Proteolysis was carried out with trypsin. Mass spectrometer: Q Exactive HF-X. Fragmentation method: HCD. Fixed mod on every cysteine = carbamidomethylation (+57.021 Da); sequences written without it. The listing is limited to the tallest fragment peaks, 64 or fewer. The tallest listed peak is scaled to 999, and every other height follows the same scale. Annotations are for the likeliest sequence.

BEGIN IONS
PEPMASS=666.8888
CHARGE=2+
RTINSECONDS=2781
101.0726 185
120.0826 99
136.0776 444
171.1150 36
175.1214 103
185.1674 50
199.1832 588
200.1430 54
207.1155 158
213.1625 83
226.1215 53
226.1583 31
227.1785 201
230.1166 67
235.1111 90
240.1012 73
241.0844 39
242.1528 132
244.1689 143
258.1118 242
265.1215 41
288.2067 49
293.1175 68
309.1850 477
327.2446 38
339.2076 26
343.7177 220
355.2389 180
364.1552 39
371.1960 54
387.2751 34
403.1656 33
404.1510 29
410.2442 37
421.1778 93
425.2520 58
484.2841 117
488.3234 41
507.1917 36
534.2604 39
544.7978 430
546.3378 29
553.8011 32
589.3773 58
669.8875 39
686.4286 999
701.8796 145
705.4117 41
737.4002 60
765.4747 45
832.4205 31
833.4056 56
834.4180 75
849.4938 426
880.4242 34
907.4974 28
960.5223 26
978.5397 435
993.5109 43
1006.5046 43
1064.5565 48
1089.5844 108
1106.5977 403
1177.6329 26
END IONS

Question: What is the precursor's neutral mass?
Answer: From (m/z − 1.00728) × 2 we get 1331.763 Da.

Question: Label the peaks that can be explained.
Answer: 175.1214 (y1), 288.2067 (y2), 387.2751 (y3), 488.3234 (y4), 589.3773 (y5), 686.4286 (y6), 343.7177 (y6(2+)), 849.4938 (y7), 425.2520 (y7(2+)), 978.5397 (y8), 1106.5977 (y9), 553.8011 (y9(2+)), 227.1785 (b2), 355.2389 (b3), 484.2841 (b4), 960.5223 (y8-18), 544.7978 (y9-18(2+)), 199.1832 (a2), 327.2446 (a3), 185.1674 (int(VL-28)), 213.1625 (int(VL)), 230.1166 (int(QE-28)), 240.1012 (int(QE-18)), 242.1528 (int(IQ)), 258.1118 (int(QE)), 265.1215 (int(EY-28)), 293.1175 (int(EY)), 371.1960 (int(IQE)), 403.1656 (int(QEY-18)), 421.1778 (int(QEY)), 534.2604 (int(IQEY)), 101.0726 (imm(Q)), 136.0776 (imm(Y))

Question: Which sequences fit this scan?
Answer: LIQEYPTTVLR (confidence 0.99)